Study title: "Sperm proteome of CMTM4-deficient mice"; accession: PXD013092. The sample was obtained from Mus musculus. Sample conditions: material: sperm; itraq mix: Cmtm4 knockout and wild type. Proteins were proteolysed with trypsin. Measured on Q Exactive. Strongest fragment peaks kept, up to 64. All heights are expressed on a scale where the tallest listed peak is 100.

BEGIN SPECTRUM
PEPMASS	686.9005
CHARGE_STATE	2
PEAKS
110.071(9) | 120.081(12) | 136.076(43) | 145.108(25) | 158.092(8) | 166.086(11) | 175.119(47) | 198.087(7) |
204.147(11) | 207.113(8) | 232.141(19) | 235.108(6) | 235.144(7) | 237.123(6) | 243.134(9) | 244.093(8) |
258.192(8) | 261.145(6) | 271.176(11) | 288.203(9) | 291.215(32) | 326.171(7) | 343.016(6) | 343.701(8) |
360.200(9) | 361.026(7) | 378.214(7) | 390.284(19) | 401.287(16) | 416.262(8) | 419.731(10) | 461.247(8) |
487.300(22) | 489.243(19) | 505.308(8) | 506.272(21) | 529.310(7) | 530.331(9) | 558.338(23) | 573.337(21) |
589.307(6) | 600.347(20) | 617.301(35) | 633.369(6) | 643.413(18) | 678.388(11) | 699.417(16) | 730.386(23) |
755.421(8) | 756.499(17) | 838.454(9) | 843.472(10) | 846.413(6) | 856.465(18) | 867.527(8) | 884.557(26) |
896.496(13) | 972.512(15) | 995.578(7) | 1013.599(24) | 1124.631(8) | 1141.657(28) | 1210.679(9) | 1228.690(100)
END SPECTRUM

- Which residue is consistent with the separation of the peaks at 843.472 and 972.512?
  The observed gap, 129.040, agrees with the residue mass of glutamate (E), 129.043.

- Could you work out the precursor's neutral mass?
  By the relation M = (m/z − 1.00728) × 2, M is 1371.786 Da.

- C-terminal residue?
  Arginine, written R.

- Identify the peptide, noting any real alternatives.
  (+144.10)-SQEQILEILR
Match confidence: 0.99

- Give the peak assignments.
  145.108 tag ion
158.092 y1-NH3
175.119 y1
204.147 a1
232.141 b1
243.134 internal LE
271.176 y2-NH3
288.203 y2
360.200 b2
401.287 y3
461.247 a3
489.243 b3
530.331 y4
589.307 a4
617.301 b4
643.413 y5
678.388 prec-NH3++
730.386 b5
756.499 y6
843.472 b6
867.527 y7-NH3
884.557 y7
972.512 b7
1013.599 y8
1124.631 y9-NH3
1141.657 y9

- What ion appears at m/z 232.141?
  m/z 232.141 corresponds to b1, i.e. the first residue (S), charge 1+.

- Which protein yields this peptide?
  Nucleoprotein TPR (Tpr, F6ZDS4), residues 1266 to 1275.

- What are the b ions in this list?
  b1, b2, b3, b4, b5, b6 and b7.